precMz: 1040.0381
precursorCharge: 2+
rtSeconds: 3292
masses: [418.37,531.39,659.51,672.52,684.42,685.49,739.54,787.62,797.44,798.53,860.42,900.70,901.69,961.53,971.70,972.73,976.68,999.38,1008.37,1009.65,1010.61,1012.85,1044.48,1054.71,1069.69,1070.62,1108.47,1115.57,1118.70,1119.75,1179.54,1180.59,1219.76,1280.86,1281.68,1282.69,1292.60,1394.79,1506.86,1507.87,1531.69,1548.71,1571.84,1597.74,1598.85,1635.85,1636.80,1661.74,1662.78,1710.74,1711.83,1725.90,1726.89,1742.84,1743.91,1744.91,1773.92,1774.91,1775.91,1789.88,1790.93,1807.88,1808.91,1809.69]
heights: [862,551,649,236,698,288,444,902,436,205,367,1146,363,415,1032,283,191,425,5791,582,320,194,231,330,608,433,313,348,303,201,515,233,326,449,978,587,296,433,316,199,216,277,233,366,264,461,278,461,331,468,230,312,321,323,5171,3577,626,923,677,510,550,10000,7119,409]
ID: [iTRAQ8plex]-LLQQLAM[Oxidation]TGTEEGDPR
How sure: firm, 99%
Competing matches: nothing close
PTMs: an iTRAQ 8-plex tag on the N-terminus and oxidation on M7
Calculated monoisotopic mass: 2078.0621 Da
Precursor mass error: -0.2 ppm
Bonds covered: 11 of 15
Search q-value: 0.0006
Source protein: GTPase activating protein and VPS9 domains 1 (Gapvd1, A0A8I5Y674)
Precursor neutral mass: 2078.062 Da
Fragment annotation:
b(1)	418.37
b(2)	531.39
b(3)	659.51
y(6)-H2O	684.42
y(6)-H2O 13C	685.49
b(4)	787.62
y(8)	860.42
b(5)	900.70
b(5) 13C	901.69
y(9)	961.53
b(6)	971.70
b(6) 13C	972.73
y(10)	1108.47
b(7)	1118.70
b(7) 13C	1119.75
y(11)	1179.54
y(11) 13C	1180.59
b(8)	1219.76
y(12)	1292.60
b(11)	1506.86
b(11) 13C	1507.87
y(14)-NH3	1531.69
y(14)	1548.71
b(12)	1635.85
b(12) 13C	1636.80
y(15)	1661.74
y(15) 13C	1662.78
b(14)-H2O	1789.88
b(14)	1807.88
b(14) 13C	1808.91

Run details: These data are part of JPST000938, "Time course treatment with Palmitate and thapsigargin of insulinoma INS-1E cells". Sample from Rattus rattus. Sample details: material: INS-1E insulinoma cells; strain: INS-1E. Protease used: trypsin. The instrument in this experiment was LTQ Orbitrap Velos; ions were fragmented by CID. Fragment tolerance: 0.5 m/z.